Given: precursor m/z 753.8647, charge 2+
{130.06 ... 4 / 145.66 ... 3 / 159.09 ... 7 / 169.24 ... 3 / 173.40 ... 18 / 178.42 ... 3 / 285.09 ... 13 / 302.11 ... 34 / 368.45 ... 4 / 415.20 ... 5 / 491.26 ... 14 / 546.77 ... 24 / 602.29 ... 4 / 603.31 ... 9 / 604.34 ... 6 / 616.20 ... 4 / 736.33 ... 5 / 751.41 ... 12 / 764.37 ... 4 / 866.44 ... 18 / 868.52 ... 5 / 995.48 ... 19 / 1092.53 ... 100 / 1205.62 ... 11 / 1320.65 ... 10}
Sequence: WDLPEDFISTQR (0.99)
PTMs: none; Molecular formula: C68H99N17O22; Monoisotopic mass: 1505.7151 Da; Precursor mass error: -0.1 ppm; Matched intensity: 80%; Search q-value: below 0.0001; Protein: p-aminobenzoate N-oxygenase AurF (FEAC_14740, A0A0D8FUP8); Residues: 264-275; Species: Ferrimicrobium acidiphilum
Interpreted peaks:
y4	491.26
y5	604.34
y6	751.41
y7	866.44
y8	995.48
y9	1092.53
y9++	546.77
y10	1205.62
y10++	603.31
y11	1320.65
b2	302.11
b3	415.20
imm. W	159.09

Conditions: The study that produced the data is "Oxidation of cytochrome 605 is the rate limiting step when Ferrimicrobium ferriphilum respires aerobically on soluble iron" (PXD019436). The sample comes from Ferrimicrobium acidiphilum DSM 19497. Sample details: strain: DSM 19497; material: cells. Protein digestion was performed with trypsin. Instrument: Orbitrap Fusion; fragmentation: HCD.